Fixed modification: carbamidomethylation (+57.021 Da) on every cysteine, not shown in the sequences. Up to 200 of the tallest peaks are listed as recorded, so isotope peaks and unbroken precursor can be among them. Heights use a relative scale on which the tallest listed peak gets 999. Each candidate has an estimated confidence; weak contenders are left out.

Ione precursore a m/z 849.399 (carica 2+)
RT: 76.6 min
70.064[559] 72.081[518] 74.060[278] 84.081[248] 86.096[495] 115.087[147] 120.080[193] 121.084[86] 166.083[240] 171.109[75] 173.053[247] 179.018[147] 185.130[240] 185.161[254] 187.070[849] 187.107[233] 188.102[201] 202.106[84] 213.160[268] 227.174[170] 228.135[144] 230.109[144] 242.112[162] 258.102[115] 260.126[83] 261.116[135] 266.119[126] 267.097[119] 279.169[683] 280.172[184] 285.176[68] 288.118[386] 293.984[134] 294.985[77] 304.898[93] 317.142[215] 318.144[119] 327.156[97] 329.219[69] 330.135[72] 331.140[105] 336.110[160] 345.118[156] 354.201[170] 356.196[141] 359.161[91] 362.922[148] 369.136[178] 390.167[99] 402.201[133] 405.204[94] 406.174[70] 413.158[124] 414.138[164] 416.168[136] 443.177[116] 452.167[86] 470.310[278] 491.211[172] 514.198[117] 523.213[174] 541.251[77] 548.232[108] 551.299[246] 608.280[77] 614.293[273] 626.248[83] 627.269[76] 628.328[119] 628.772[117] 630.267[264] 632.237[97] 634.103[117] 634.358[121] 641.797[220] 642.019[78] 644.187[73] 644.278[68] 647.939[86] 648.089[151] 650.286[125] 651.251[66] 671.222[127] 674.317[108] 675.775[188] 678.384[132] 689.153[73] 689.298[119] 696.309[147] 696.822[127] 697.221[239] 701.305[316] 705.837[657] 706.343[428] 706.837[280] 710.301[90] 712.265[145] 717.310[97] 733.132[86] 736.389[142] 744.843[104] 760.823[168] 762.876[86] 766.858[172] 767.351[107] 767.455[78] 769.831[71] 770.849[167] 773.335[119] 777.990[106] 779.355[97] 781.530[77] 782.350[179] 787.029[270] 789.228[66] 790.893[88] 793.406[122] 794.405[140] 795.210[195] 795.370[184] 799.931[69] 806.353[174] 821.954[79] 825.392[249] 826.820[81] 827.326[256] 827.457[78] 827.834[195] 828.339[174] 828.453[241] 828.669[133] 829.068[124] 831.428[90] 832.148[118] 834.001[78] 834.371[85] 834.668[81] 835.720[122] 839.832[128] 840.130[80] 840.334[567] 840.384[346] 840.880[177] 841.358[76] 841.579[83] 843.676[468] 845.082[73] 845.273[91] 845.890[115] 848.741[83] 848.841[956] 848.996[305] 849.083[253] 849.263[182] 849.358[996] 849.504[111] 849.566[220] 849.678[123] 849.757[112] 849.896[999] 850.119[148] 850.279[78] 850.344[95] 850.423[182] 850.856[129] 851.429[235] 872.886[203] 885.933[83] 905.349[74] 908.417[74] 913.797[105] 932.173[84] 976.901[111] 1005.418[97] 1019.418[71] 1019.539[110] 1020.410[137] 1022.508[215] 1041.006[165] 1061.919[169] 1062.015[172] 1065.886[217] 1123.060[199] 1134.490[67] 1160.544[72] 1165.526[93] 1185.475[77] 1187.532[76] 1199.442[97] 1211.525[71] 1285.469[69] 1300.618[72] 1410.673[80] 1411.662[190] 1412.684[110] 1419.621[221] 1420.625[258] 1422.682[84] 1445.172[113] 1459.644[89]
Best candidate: GETPYELDDGDKVIF
Estimated confidence: 55%
Precursor neutral mass: 1696.783 Da
Matched peaks: {"166.083": "y1", "279.169": "y2", "678.384": "y6", "793.406": "y7", "1410.673": "y12", "705.837": "y12++", "187.070": "b2", "288.118": "b3", "548.232": "b5", "1020.410": "b9", "1419.621": "b13", "766.858": "b14++", "701.305": "b13-H2O++", "260.126": "a3", "840.384": "precursor-H2O++", "390.167": "PYE internal", "491.211": "ETPY internal", "70.064": "imm. P", "72.081": "imm. V", "74.060": "imm. T", "84.081": "imm. K-NH3", "86.096": "imm. L/I", "120.080": "imm. F", "280.172": "y2 isotope", "706.343": "y12++ isotope", "840.880": "precursor-H2O++ isotope", "1420.625": "b13 isotope"}

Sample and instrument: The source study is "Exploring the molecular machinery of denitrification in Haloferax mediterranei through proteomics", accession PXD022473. Organism(s): Haloferax mediterranei ATCC 33500. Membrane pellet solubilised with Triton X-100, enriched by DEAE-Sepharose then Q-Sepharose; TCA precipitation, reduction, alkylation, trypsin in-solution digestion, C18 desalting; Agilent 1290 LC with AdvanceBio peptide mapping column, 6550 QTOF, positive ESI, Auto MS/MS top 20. The digesting enzyme was trypsin. The data were collected using CID fragmentation.